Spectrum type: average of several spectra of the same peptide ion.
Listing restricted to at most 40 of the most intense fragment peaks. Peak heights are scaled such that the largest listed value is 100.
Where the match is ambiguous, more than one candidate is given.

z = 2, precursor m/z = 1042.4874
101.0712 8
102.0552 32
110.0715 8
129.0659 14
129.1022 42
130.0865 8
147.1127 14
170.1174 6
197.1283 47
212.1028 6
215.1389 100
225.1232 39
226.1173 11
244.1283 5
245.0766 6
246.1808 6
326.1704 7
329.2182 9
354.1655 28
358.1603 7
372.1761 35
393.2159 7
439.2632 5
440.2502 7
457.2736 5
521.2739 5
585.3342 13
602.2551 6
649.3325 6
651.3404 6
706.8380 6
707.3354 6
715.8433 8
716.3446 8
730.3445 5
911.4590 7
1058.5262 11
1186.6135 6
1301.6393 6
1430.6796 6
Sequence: EIELEDKFENM[Carbamidomethyl]GAQM[Oxidation]VK (45%) / EIELEDK[Carbamidomethyl]FENMGAQM[Oxidation]VK (20%) / EIELE[Carbamidomethyl]DKFENMGAQM[Oxidation]VK (10%) / EIELEDKFE[Carbamidomethyl]NMGAQM[Oxidation]VK (5%)
Localization is not certain.
Protein's organism: Escherichia coli
Fragment annotation for the leading candidate:
- immonium Q, 101.0712
- a1, 102.0552
- int GA, 129.0659
- y1-H2O, 129.1022
- y1-NH3, 130.0865
- y1, 147.1127
- a2, 215.1389
- b2-H2O, 225.1232
- int DK, 244.1283
- int ED, 245.0766
- y2, 246.1808
- y3-CH4SO, 329.2182
- b3-H2O, 354.1655
- int LED, 358.1603
- b3, 372.1761
- y3, 393.2159
- y4-CH4SO, 457.2736
- y4, 521.2739
- y6-CH4SO, 585.3342
- y6, 649.3325

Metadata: Sample: Escherichia coli. Precursor fragmentation: HCD.